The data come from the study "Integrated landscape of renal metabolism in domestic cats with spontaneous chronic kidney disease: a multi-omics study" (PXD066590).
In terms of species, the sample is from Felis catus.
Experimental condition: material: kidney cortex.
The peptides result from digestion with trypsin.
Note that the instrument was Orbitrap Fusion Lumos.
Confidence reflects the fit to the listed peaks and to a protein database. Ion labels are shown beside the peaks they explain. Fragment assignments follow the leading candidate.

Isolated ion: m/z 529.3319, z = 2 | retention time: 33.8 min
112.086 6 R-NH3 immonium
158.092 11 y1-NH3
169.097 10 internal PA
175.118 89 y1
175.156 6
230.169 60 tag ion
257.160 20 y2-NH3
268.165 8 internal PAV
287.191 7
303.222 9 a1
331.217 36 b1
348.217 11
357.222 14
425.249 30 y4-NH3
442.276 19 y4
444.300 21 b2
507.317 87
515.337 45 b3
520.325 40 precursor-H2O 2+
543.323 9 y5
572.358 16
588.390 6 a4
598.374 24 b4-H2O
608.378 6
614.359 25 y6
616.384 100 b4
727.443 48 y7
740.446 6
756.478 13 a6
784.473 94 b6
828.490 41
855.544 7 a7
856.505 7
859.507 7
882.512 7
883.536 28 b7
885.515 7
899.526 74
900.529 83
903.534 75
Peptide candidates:
#1 (+229.16)-TLATPAVR | near certain
Elemental formula: C44[13C]4H85N12[15N]O13
Mass error: -0.2 ppm
Matched intensity: 62%
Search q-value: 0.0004
Species: Felis catus
Observed mass: 1056.649 Da